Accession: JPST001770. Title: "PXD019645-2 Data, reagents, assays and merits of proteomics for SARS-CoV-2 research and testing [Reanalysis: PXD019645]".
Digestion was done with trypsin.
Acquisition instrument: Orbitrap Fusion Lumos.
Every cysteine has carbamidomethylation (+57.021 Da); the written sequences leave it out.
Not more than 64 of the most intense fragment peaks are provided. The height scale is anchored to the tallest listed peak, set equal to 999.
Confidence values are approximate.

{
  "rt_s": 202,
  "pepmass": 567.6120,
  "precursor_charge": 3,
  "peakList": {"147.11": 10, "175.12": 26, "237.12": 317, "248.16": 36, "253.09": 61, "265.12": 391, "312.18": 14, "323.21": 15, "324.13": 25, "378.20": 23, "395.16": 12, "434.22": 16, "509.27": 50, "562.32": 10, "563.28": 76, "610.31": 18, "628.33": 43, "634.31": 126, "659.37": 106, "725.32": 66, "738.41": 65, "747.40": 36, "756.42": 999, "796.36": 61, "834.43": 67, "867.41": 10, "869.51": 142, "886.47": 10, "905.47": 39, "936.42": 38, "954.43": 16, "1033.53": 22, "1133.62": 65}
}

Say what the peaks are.
* 175.12 = y1 +R
* 312.18 = y2 +H
* 563.28 = y5 +GGH
* 634.31 = y6 +A
* 747.40 = y7 +L
* 834.43 = y8 +S
* 905.47 = y9 +A
* 1033.53 = y11 +GA
* 253.09 = b2 +DH
* 324.13 = b3 +A
* 395.16 = b4 +A
* 725.32 = b8
* 796.36 = b9 +A
* 954.43 = b11 +AS
* 936.42 = b11-H2O

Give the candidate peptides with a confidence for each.
DHAATTAGAASLAGGHHR
How sure: almost certain

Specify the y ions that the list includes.
y1, y2, y5, y6, y7, y8, y9 and y11.

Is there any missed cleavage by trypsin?
Count: 0.

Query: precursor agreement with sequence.
The error is +0.2 ppm, given a calculated m/z of 567.6119.